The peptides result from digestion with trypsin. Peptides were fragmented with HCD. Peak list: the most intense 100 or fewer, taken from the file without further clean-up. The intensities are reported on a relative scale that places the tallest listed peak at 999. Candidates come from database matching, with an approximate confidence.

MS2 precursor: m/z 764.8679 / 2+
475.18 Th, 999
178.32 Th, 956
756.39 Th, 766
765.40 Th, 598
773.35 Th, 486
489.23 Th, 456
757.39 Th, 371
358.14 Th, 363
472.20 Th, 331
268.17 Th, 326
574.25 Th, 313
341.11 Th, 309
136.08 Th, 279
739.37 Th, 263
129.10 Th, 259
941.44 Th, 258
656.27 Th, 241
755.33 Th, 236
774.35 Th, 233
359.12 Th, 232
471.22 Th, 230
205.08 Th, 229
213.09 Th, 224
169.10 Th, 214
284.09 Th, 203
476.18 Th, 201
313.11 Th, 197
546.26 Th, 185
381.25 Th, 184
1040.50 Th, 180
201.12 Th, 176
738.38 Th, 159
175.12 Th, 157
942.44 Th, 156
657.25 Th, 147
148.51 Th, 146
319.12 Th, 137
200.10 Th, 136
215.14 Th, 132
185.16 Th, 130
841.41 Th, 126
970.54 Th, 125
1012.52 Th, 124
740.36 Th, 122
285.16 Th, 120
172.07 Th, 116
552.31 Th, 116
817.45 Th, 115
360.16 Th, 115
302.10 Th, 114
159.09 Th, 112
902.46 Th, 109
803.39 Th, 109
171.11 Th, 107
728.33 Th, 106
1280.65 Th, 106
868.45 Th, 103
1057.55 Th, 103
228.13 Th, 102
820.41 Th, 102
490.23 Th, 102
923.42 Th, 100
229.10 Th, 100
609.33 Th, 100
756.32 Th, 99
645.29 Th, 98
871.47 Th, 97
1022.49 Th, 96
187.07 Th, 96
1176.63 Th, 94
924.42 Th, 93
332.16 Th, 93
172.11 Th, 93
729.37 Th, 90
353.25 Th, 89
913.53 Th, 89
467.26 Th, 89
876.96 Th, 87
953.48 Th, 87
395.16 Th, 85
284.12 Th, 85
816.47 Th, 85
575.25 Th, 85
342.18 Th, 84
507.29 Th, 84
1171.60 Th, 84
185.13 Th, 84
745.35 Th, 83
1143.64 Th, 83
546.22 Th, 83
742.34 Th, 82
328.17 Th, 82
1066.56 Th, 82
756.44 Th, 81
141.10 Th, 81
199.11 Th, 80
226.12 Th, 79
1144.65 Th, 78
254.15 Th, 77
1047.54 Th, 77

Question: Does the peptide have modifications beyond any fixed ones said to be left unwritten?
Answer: No modifications to list.

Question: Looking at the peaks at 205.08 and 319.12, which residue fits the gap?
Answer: The spacing comes out at 114.04. That corresponds to asparagine (N), residue mass 114.04.

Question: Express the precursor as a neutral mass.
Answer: It comes to 1527.721 Da, via (m/z − 1.00728) × 2.

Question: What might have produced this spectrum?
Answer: {"QAPDFDVPAVLGNGE": 0.99}

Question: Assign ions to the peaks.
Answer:
y(2) +GE 205.08
y(3) +N 319.12
y(5) +LG 489.23
y(8) +PAV 756.39
b(2) +QA 200.10
b(7) 773.35
b(9) +PA 941.44
b(10) +V 1040.50
y(2)-H2O 187.07
y(3)-NH3 302.10
y(4)-H2O 358.14
y(4)-NH3 359.12
y(5)-H2O 471.22
y(5)-NH3 472.20
y(8)-H2O 738.38
y(8)-NH3 739.37
b(4)-NH3 395.16
b(6)-H2O 656.27
b(6)-NH3 657.25
b(7)-H2O 755.33
b(7)-NH3 756.32
b(9)-H2O 923.42
b(10)-H2O 1022.49
a(2) 172.11
a(7) 745.35
int(VPA) 268.17
int(APD) 284.12
int(LGN) 285.16
int(LGNG) 342.18
int(PDF) 360.16
int(PAVL) 381.25
int(PDFD) 475.18
int(PAVLGN) 552.31
int(PDFDV) 574.25
int(PDFD) isotope 476.18
y(5) isotope 490.23
int(PDFDV) isotope 575.25
y(8)-NH3 isotope 740.36
y(8) isotope 757.39
b(7) isotope 774.35
b(9)-H2O isotope 924.42
b(9) isotope 942.44

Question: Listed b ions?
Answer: b2, b7, b9 and b10.

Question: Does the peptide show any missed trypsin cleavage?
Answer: No site was missed.

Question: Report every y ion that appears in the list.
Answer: y2, y3, y5 and y8.